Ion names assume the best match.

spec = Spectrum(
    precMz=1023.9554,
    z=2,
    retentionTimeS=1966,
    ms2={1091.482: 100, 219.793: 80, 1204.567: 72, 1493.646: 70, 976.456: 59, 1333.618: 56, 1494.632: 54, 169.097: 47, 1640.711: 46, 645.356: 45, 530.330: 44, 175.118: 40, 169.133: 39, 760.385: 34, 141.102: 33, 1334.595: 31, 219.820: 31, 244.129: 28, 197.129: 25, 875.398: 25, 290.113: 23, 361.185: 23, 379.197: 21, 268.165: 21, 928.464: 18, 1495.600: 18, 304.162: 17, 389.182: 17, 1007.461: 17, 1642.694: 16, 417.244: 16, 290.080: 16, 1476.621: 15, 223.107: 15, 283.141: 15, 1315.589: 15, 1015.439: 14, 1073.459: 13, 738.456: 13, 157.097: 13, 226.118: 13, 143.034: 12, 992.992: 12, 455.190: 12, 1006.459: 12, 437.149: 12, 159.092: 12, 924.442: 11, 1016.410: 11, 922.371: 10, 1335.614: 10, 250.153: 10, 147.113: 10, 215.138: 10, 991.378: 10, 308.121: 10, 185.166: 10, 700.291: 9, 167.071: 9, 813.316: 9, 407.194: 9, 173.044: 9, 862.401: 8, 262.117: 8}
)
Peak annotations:
1091.482,y9
1204.567,y10
1493.646,y12
976.456,y8
1333.618,y11
1640.711,y13
645.356,y5
530.330,y4
175.118,y1
760.385,y6
244.129,b3
875.398,y7
290.113,int. GSY-H2O
379.197,a4
304.162,y2
389.182,b4-H2O
417.244,y3
290.080,int. C[Carbamidomethyl]E
1476.621,y12-NH3
1315.589,y11-H2O
1015.439,prec-NH3^2+
157.097,b2
226.118,b3-H2O
455.190,int. GSYF
437.149,int. FC[Carbamidomethyl]E
308.121,int. GSY
407.194,b4
First choice: VGSYFC[Carbamidomethyl]EIDTDDDIIER - confident, 99%
Calculated mass: 2045.8888 Da
Precursor mass error: +3.6 ppm
Stretches of unproven order: V1-G2

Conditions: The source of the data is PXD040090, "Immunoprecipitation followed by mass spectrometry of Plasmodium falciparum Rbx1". Source species: Plasmodium falciparum 3D7. Parasite lysates (NP-40) immunoprecipitated with Myc-Trap beads; eluates stacked on SDS-PAGE, in-gel trypsin digestion; LC-MS/MS on Q Exactive HF with HCD fragmentation. Sample conditions: genotype: episomal PfRbx1-myc expression; treatment: Myc-Trap immunoprecipitation; extract: anti-Myc immunoprecipitate eluate. Peptides were produced with trypsin as the protease. Instrument = Q Exactive HF; fragmentation = HCD.